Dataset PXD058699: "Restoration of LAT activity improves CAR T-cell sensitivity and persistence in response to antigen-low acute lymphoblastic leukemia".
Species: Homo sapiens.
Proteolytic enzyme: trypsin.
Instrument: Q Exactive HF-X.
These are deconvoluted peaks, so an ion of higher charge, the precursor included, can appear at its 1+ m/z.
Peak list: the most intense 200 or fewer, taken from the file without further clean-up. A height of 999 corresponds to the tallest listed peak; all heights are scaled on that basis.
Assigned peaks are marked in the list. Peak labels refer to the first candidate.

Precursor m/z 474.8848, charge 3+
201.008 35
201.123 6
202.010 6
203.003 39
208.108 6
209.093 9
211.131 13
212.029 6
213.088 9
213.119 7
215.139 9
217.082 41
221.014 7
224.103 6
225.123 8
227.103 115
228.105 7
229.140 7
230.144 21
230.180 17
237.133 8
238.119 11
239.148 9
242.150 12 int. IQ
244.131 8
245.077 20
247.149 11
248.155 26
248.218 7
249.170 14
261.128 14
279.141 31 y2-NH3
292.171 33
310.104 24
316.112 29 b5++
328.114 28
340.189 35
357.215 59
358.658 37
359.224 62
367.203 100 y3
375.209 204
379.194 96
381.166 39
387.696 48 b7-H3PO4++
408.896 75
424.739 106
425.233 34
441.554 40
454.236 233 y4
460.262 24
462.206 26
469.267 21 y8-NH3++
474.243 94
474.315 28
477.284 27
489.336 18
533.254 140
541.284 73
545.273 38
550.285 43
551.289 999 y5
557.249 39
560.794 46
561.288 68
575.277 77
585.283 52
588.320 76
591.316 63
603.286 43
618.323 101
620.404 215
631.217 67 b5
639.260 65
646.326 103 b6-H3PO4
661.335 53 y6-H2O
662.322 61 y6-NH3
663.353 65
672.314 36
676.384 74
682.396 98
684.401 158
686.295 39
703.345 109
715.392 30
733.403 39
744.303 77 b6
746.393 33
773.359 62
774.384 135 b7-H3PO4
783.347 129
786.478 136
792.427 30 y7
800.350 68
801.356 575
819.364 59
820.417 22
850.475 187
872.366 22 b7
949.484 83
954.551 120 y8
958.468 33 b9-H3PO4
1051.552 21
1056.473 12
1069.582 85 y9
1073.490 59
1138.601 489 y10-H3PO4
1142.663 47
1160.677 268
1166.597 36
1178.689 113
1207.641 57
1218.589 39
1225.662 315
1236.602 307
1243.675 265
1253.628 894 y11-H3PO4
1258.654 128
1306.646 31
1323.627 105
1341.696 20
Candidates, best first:
* ADS[+79.9663]DR[+6.0201]IQPSADR[+6.0201]: 0.99
Chemical formula: C40[13C]12H88N19O25P | Precursor mass error: -0.9 ppm | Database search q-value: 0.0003 | From protein: Pleckstrin homology domain-containing family O member 1 (PLEKHO1, Q53GL0) | Location: 225-236 | Taxon: Homo sapiens | Observed mass: 1421.633 Da | Order taken from the database: A1-S3, A10-R12